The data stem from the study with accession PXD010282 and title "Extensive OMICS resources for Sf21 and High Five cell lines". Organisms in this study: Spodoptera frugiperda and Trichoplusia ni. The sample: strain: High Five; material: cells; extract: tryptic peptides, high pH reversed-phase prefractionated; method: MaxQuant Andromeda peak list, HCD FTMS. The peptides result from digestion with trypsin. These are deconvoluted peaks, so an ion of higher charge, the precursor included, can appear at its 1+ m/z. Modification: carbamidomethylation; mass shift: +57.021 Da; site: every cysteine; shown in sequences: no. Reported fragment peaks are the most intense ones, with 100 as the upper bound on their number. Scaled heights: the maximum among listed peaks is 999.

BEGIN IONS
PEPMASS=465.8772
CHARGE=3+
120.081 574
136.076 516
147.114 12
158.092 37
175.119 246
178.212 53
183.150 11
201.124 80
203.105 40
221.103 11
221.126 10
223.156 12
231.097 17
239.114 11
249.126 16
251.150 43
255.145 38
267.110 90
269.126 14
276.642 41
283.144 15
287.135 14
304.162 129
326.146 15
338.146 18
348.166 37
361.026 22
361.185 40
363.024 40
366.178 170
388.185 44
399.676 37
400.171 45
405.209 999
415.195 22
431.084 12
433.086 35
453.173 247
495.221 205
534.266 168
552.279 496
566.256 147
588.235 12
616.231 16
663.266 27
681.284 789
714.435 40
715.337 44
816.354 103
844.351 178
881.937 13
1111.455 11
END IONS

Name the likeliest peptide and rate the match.
1) DIHEADYFTER: 99%

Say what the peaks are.
immonium F = 120.081; immonium Y = 136.076; y1-NH3 = 158.092; y1 = 175.119; a2 = 201.124; y3^2 = 203.105; int. FT-CO = 221.126; int. IH-CO = 223.156; int. TE = 231.097; int. HE-CO = 239.114; int. FT = 249.126; int. IH = 251.150; int. HE = 267.110; y4^2 = 276.642; y2-NH3 = 287.135; y2 = 304.162; int. HEA = 338.146; b3-H2O = 348.166; b3 = 366.178; y3-NH3 = 388.185; y3 = 405.209; int. HEAD = 453.173; b4 = 495.221; y4-H2O = 534.266; y4 = 552.279; b5 = 566.256; b6-H2O = 663.266; b6 = 681.284; y5 = 715.337; a7 = 816.354; b7 = 844.351